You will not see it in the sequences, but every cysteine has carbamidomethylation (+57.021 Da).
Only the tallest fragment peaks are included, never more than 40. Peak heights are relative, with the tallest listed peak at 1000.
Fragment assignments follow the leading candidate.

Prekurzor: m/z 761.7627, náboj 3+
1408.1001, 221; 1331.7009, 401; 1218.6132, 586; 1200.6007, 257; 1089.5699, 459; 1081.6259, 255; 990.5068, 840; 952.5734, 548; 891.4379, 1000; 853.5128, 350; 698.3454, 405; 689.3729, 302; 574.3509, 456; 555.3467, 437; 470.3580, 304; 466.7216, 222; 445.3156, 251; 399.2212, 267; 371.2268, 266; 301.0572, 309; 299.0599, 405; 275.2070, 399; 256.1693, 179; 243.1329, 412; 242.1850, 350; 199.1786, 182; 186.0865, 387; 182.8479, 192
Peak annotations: 891.4379 y8+, 990.5068 y9+, 1218.6132 y11+, 952.5734 b9+, 1089.5699 y10+, 574.3509 y5+, 555.3467 b5+, 243.1329 int. EL, 1331.7009 y12+, 275.2070 y2+, 186.0865 int. GQ, 242.1850 b2+, 853.5128 b8+, 689.3729 y6+, 371.2268 b3+, 1200.6007 y11-H2O+, 445.3156 y4+
Matches:
1) IKELALGQVLEVVSDDEGIKK 99%
Elemental formula: C101H175N25O34 | Share of listed intensity explained: 72% | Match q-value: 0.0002 | Taxon: Nitrospira moscoviensis | Measured neutral mass: 2282.266 Da | Residues the ladder does not order: I1-K2, L4-A5, L6-Q8, S14-D15, G18-I19

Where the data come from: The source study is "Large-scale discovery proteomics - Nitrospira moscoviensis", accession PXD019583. The biological material was derived from Nitrospira moscoviensis. Sample details: run type: fraction series; strain: M-1; genome: NZ_CP011801.1; material: cells; medium: NOB mineral salts medium with nitrite; setting: membrane bioreactor, steady state; extract: soluble protein fraction, high pH reversed-phase fractionated; fraction: high pH fraction 5. Digestion: trypsin. Acquired on Q Exactive.